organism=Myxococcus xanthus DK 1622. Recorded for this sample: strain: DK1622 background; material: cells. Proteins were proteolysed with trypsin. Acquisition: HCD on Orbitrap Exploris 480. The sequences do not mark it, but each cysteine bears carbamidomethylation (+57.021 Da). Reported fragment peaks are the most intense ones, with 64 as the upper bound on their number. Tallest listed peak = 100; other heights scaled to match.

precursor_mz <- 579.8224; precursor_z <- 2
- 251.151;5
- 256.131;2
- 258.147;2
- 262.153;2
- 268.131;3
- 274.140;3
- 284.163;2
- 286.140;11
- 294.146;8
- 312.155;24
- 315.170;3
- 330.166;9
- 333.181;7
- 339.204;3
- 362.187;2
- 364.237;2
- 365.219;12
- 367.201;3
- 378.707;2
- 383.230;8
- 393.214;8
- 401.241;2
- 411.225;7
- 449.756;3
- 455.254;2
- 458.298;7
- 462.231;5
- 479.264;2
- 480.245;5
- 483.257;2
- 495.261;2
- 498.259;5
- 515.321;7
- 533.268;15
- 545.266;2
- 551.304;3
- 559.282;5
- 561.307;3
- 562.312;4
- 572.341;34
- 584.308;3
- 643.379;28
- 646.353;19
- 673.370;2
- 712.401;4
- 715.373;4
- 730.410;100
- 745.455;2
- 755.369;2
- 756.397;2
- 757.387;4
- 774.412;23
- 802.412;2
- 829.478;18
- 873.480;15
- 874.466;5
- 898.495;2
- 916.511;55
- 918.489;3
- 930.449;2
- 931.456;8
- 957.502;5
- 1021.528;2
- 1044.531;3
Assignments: y8 at 730.41 | y10 at 916.51 | y6 at 572.34 | y7 at 643.38 | b3-H2O at 312.16 | y9 at 829.48 | b3 at 330.17 | y4 at 458.30 | b4-H2O at 411.23 | y5 at 515.32 | b5-H2O at 498.26 | y8-H2O at 712.40 | int(SVS) at 274.14 | y10-H2O^2 at 449.76 | int(SVS-H2O) at 256.13 | y10-H2O at 898.50 | int(VSA) at 258.15
Best hit: ELSVSAGGPLTK
How sure: 99%
Not ruled out: n/a
Elemental formula: C50H87N13O18
Theoretical neutral mass: 1157.6292 Da
Intensity explained: 56%
Bonds covered: 7 of 11
Source protein: Endonuclease MutS2 (mutS2, Q1D4Q8)
Probable second peptide in the scan: EGVVQLAEASR [z=2] - y2 at 262.15 | b3 at 286.14 | y4 at 462.23 | y5 at 533.27 | y6 at 646.35 | y7 at 774.41 | y8 at 873.48